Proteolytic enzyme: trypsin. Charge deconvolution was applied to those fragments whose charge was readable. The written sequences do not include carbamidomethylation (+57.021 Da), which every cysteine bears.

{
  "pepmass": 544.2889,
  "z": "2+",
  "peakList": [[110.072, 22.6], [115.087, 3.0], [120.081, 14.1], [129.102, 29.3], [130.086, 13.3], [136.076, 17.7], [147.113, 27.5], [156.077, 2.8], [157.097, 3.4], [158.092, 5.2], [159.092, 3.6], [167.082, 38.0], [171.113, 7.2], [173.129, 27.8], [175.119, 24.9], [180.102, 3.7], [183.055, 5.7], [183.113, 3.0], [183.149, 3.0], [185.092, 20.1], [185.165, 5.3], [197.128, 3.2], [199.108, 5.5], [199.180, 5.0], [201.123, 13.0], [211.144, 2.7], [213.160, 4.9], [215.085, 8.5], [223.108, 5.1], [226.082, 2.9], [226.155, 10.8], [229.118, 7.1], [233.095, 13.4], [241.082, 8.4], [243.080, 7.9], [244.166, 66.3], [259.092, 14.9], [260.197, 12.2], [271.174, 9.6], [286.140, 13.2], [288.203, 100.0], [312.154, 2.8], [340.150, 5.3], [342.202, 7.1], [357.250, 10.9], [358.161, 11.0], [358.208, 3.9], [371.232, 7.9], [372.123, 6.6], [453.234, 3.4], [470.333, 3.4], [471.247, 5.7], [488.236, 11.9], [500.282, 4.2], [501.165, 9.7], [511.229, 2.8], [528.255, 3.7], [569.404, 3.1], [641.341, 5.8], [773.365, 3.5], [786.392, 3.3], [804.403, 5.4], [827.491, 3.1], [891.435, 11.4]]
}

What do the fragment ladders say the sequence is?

The neutral mass is 1086.563 Da for the 2+ precursor at m/z 544.2889.

y ions, from the C-terminus, starting at water plus a proton (19.018):
y1 147.113: +128.095 = K
y2 244.166: +97.053 = P
y3 357.250: +113.084 = L/I
y4 470.333: +113.083 = L/I
y5 569.404: +99.071 = V
y7 827.491: +258.087 = maybe E + E
What remains between the final y ion and the whole peptide (MH+)? 260.08 = possibly E + M (order not shown)

The steps fix {260.08}{258.087}VLLPK, where a mass stands for residues that they leave open. L = Leu or Ile.

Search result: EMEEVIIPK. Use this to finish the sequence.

260.08 = EM (calculated 260.083)
258.087 = EE (calculated 258.085)
Calculated mass 1086.563 Da; observed 1086.563 Da.

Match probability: 99%
Peak labels: {"147.11": "y1", "244.17": "y2", "357.25": "y3", "470.33": "y4", "569.40": "y5", "827.49": "y7", "129.10": "y1-H2O", "130.09": "y1-NH3", "226.16": "y2-H2O", "243.08": "b2-H2O", "372.12": "b3-H2O", "501.17": "b4-H2O", "233.10": "a2", "340.15": "int EEV-H2O", "342.20": "int EVI", "358.16": "int EEV", "471.25": "int EEVI"}